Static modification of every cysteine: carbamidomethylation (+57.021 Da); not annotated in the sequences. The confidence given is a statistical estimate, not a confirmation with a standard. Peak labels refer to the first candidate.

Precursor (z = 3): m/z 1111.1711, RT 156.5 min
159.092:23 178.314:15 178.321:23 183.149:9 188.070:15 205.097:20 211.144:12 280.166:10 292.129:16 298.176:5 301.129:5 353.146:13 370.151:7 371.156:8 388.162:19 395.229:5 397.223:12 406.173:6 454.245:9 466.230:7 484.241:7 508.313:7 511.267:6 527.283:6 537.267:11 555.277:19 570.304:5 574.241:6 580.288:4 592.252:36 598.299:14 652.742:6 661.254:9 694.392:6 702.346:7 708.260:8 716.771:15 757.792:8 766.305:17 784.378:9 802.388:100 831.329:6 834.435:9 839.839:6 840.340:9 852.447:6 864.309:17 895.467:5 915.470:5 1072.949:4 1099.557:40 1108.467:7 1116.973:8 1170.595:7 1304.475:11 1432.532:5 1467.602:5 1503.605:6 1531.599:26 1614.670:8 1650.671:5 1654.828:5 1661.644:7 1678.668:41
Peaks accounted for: [(159.092, "imm(W)"), (183.149, "IP-CO internal"), (205.097, "y1"), (211.144, "IP internal"), (280.166, "PSI-H2O internal"), (292.129, "y2"), (298.176, "PSI internal"), (301.129, "WGG internal"), (371.156, "PN[+0.9840]GT internal"), (388.162, "y4-H2O"), (395.229, "PSIP internal"), (397.223, "PIW internal"), (406.173, "y4"), (454.245, "PIWG internal"), (484.241, "PN[+0.9840]GTL internal"), (508.313, "PSIPI internal"), (511.267, "PIWGG internal"), (555.277, "PN[+0.9840]GTLA internal"), (574.241, "y5-H2O"), (592.252, "y5"), (598.299, "PIWGGS internal"), (652.742, "b11++"), (694.392, "PSIPIW internal"), (708.260, "b12-NH3++"), (716.771, "b12++"), (757.792, "b13-NH3++"), (766.305, "b13++"), (784.378, "y7-H2O"), (802.388, "y7"), (831.329, "b14-NH3++"), (839.839, "b14++"), (840.340, "b14++ M+1"), (864.309, "b7"), (915.470, "y8"), (1072.949, "b19-NH3++"), (1099.557, "y10"), (1108.467, "b20-NH3++"), (1116.973, "b20++"), (1170.595, "y11"), (1304.475, "b11"), (1432.532, "b12"), (1467.602, "b13-CH4SO"), (1503.605, "a13"), (1531.599, "b13"), (1614.670, "b14-CH4SO"), (1650.671, "a14"), (1661.644, "b14-NH3"), (1678.668, "b14")]
Possible identities:
  CGNM[+15.9949]DRNPNNDQVFPN[+0.9840]GTLAPSIPIWGGSW - moderate
Neutral mass: 3330.491 Da

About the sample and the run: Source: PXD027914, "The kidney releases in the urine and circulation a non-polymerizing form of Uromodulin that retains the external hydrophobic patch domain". Material from Homo sapiens was analysed. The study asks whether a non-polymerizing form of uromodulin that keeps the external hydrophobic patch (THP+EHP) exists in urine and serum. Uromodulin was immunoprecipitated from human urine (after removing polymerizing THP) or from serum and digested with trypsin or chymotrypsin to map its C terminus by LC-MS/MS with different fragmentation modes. Recorded for this sample: method: Orbitrap Fusion Lumos, chymotrypsin digest, EThcD. Digestion was done with chymotrypsin. Ion dissociation was performed by HCD.